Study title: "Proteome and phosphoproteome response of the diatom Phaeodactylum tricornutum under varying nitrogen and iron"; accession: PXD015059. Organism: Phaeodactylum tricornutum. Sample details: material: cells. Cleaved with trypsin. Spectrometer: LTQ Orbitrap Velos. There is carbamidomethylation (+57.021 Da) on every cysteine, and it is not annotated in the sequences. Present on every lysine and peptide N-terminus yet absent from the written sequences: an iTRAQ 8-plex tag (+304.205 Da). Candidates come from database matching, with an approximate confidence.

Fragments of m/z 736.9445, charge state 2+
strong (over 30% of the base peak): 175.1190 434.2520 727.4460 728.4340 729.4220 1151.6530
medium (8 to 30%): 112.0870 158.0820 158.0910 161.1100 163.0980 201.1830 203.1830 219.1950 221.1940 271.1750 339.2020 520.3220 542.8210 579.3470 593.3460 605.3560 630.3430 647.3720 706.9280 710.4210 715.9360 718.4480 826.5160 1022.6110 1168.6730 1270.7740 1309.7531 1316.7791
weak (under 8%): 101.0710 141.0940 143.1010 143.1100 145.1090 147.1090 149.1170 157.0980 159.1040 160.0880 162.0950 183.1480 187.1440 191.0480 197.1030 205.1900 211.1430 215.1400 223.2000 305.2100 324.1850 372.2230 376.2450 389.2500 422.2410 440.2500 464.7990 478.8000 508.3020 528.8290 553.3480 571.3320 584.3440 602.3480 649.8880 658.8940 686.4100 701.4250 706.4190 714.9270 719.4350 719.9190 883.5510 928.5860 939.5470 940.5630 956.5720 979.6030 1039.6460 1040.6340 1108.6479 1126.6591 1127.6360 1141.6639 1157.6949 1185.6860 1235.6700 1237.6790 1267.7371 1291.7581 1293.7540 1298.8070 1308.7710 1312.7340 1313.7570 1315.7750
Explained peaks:
mz,ion
175.12,y1
389.25,y3
727.45,y6
826.52,y7
1039.65,y9
520.32,y9++
434.25,b1
647.37,b3
956.57,b6
478.80,b6++
542.82,b7++
1185.69,b8
593.35,b8++
649.89,b9++
158.09,y1-NH3
271.18,y2-NH3
372.22,y3-NH3
710.42,y6-NH3
1022.61,y9-NH3
630.34,b3-NH3
729.42,b4-NH3
939.55,b6-NH3
1168.67,b8-NH3
584.34,b8-H2O++
928.59,a6
1157.69,a8
728.43,p-NH3++
183.15,internal PL-CO
187.14,internal TL-CO
211.14,internal PL
215.14,internal TL
339.20,internal PLQ
440.25,internal PLQT
101.07,imm Q
112.09,imm R-NH3
305.21,intact tag
Shortlist:
#1 EGRVPLQTLR (secure, 99%)
Modified residues: only the fixed ones
Formula: C57[13C]7H113N20[15N]O18
Intensity explained: 55%
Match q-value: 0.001
Protein: Small ribosomal subunit protein uS3c (rps3, A0T0I5)
Position in protein: 174-183
Species: Phaeodactylum tricornutum